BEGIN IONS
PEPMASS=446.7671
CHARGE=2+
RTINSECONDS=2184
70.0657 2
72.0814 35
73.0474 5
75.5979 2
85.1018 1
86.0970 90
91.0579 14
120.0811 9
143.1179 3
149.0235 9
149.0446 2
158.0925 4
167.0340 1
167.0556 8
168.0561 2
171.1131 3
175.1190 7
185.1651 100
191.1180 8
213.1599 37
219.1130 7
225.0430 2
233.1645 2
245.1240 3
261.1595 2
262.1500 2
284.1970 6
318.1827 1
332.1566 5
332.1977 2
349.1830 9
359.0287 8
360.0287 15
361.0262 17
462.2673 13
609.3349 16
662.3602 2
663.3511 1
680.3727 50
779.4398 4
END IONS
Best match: LVAFLSSR [0.99]
Mods: none; Chemical formula: C41H69N11O11; Calculated monoisotopic mass: 891.5178 Da; Bonds covered: 7 of 7; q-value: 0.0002; Order taken from the database: none
Explained peaks:
| m/z | ion |
|---|---|
| 175.1190 | y1 |
| 262.1500 | y2 |
| 349.1830 | y3 |
| 462.2673 | y4 |
| 609.3349 | y5 |
| 680.3727 | y6 |
| 779.4398 | y7 |
| 213.1599 | b2 |
| 284.1970 | b3 |
| 158.0925 | y1-NH3 |
| 245.1240 | y2-NH3 |
| 332.1566 | y3-NH3 |
| 662.3602 | y6-H2O |
| 663.3511 | y6-NH3 |
| 185.1651 | a2 |
| 143.1179 | int. VA-CO |
| 171.1131 | int. VA |
| 191.1180 | int. AF-CO |
| 219.1130 | int. AF |
| 233.1645 | int. FL-CO |
| 261.1595 | int. FL |
| 318.1827 | int. VAF |
| 332.1977 | int. AFL |
| 72.0814 | imm. V |
| 86.0970 | imm. L/I |
| 120.0811 | imm. F |

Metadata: The analysed material came from Sus scrofa domesticus. Porcine hearts decellularized and processed to ECM hydrogel; bottom-up proteomics digestion; LC-MS/MS on Q Exactive HF. The sample: material: decellularized heart extracellular matrix hydrogel. Protein cleavage by trypsin. MS instrument: Q Exactive HF | fragmentation: HCD.